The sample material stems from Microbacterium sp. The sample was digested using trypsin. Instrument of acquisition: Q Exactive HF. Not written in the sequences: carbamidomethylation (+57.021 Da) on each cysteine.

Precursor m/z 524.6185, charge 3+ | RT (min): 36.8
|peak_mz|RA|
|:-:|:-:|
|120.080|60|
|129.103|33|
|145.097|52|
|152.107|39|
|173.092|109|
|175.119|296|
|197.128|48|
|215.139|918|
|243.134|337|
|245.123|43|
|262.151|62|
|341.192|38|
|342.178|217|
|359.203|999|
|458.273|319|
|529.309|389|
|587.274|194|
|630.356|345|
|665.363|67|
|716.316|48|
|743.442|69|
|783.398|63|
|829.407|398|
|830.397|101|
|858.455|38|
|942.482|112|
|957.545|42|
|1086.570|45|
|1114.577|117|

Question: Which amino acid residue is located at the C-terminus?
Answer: Arginine (R).

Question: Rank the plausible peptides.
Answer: LESERVDITAVPSR
Estimated probability: 0.99

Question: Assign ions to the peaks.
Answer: y1+ = 175.119; y2+ = 262.151; y3+ = 359.203; y4+ = 458.273; y5+ = 529.309; y6+ = 630.356; y7+ = 743.442; y9+ = 957.545; y12++ = 665.363; b2+ = 243.134; b7+ = 829.407; b8+ = 942.482; b10+ = 1114.577; y2-NH3+ = 245.123; y3-H2O+ = 341.192; y3-NH3+ = 342.178; a2+ = 215.139; internal TA-CO = 145.097; internal TA = 173.092; internal VP = 197.128

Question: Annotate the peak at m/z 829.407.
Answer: It is b7+ at m/z 829.407: the first 7 residues (LESERVD), charge 1+.

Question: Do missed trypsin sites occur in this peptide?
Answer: 1 in total, after R5.